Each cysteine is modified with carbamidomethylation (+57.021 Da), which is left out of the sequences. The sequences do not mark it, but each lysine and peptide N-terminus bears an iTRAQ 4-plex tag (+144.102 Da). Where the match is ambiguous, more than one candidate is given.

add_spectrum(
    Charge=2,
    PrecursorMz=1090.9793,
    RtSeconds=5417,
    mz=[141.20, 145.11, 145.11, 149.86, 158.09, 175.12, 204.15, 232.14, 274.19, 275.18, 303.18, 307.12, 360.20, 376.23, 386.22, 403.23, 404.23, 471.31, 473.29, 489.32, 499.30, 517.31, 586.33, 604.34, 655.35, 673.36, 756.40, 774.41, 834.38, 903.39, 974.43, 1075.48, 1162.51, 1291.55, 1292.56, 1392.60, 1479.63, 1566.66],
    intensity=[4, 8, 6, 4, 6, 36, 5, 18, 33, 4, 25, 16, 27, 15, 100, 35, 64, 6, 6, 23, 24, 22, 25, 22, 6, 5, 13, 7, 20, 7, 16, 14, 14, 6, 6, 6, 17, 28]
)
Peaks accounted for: [(175.12, "y1"), (274.19, "y2"), (403.23, "y3"), (834.38, "y7"), (232.14, "b1"), (303.18, "b2"), (404.23, "b3"), (517.31, "b4"), (604.34, "b5"), (158.09, "y1-17"), (903.39, "y8-98"), (974.43, "y9-98"), (1075.48, "y10-98"), (1162.51, "y11-98"), (1291.55, "y12-98"), (1392.60, "y13-98"), (1479.63, "y14-98"), (1566.66, "y15-98"), (386.22, "b3-18"), (499.30, "b4-18"), (586.33, "b5-18"), (673.36, "b6-18"), (774.41, "b7-18"), (204.15, "a1"), (275.18, "a2"), (376.23, "a3"), (489.32, "a4"), (145.11, "intact tag"), (1292.56, "y12-98 isotope")]
Assignment: SATLSSTESTAS(ph)GMQDEVR - 98%
Theoretical neutral mass: 2179.9426 Da
Mass error: +0.7 ppm
Intensity explained: 87%
Cleavages seen: 9 of 18
Protein match: A-kinase anchor protein 12 (Akap12, Q9WTQ5)
Location: 626-644

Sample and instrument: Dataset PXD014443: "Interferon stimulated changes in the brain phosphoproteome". The sample derives from Mus musculus. Sample details: material: primary astrocytes; extract: singly phosphorylated peptides; fraction: 2. The protein sample was treated with trypsin for digestion. Acquired on Q Exactive.